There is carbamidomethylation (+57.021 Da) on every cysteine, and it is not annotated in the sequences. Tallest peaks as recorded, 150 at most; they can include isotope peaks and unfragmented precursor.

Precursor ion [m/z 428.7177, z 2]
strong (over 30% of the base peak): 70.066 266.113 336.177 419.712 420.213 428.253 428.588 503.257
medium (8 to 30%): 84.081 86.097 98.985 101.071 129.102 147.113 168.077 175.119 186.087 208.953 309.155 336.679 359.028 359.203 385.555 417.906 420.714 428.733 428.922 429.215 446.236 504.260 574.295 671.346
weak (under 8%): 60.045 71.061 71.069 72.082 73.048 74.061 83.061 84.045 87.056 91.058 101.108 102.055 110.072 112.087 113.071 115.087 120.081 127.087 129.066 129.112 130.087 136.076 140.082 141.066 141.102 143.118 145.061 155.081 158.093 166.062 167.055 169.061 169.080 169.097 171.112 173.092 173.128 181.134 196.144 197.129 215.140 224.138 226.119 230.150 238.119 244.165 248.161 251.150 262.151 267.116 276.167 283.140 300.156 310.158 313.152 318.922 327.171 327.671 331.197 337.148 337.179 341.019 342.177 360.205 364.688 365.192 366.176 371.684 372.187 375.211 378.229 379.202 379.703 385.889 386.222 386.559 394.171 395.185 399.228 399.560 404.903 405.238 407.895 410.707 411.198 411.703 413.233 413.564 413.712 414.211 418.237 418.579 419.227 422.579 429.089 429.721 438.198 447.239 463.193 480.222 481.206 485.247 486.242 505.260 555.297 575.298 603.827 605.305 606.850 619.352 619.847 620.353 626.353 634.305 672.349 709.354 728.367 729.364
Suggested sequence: QGPAGSPSR
How sure: 99%
Modifications: none; Elemental formula: C34H57N13O13; Mass error: +1.1 ppm; Protein match: Telomere length regulation protein TEL2 homolog (TELO2, Q9Y4R8); Protein positions: 683-691; Neutral mass: 855.421 Da; Order not fixed by the main ion series: none
Ion assignments:
ion	m/z
y1 +R	175.119
y2 +S	262.151
y3 +P	359.203
y4 +S	446.236
y5 +G	503.257
y6 +A	574.295
y7 +P	671.346
y7²⁺	336.177
y8 +G	728.367
y8²⁺	364.688
b2 +QG	186.087
b3 +P	283.140
b5 +AG	411.198
y3-NH3	342.177
y5-H2O	485.247
y7-H2O²⁺	327.171
b2-H2O	168.077
b2-NH3	169.061
b3-NH3	266.113
b4-NH3	337.148
b5-NH3	394.171
b6-H2O	480.222
b6-NH3	481.206
a1	101.071
a2	158.093
precursor-H2O²⁺	419.712
GP-CO internal	127.087
AG internal	129.066
PA-CO internal	141.102
GS internal	145.061
GP internal	155.081
PA internal	169.097
GPA internal	226.119
PAGS internal	313.152
imm(S)	60.045
imm(P)	70.066
imm(Q-NH3)	84.045
imm(R-NH3)	112.087
imm(R)	129.112
imm(P) iso1	71.069
b2-H2O iso1	169.080
b3-NH3 iso1	267.116
y7-H2O²⁺ iso1	327.671
y7²⁺ iso1	336.679
y7²⁺ iso2	337.179
y3 iso1	360.205
y8²⁺ iso1	365.192
precursor-H2O²⁺ iso1	420.213
precursor-H2O²⁺ iso2	420.714
y4 iso1	447.239
y5 iso1	504.260
y5 iso2	505.260
y6 iso1	575.298
y7 iso1	672.349
y8 iso1	729.364

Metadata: The sample was obtained from Homo sapiens. The sample: material: glioblastoma cell line cells. Fragment ions were generated by HCD.